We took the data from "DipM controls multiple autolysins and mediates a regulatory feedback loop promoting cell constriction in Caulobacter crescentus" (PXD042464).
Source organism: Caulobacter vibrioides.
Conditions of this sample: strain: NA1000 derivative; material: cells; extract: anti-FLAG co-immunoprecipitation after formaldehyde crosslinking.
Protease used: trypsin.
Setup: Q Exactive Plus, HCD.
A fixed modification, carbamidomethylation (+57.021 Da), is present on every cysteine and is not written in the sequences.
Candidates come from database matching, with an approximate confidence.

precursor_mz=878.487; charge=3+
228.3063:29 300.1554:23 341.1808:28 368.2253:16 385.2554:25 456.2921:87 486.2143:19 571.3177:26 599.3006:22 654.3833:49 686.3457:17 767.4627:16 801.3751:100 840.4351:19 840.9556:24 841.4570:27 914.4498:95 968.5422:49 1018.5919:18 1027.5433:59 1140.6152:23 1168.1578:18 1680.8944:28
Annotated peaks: 300.1554: b3+; 341.1808: int PDK; 368.2253: y3-NH3+; 385.2554: y3+; 456.2921: y4+; 486.2143: b5+; 571.3177: y5+; 599.3006: b6+; 654.3833: int PDKSLL; 686.3457: y6+; 801.3751: y7+; 840.4351: b9+; 840.9556: y15++; 841.4570: y15++ isotope; 914.4498: y8+; 968.5422: y18++; 1027.5433: y9+; 1140.6152: y10+; 1680.8944: y15+
Top hit: ADIGELVAALPDKSLLLLDDDAPLR
Estimated confidence: 99%
Modified residues: none
Elemental formula: C117H197N29O39
Calculated monoisotopic mass: 2632.4323 Da
Bond coverage: 14 of 24
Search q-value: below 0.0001
Precursor neutral mass: 2632.439 Da
Stretches of unproven order: A1-I3, G4-E5, P11-L15, P23-R25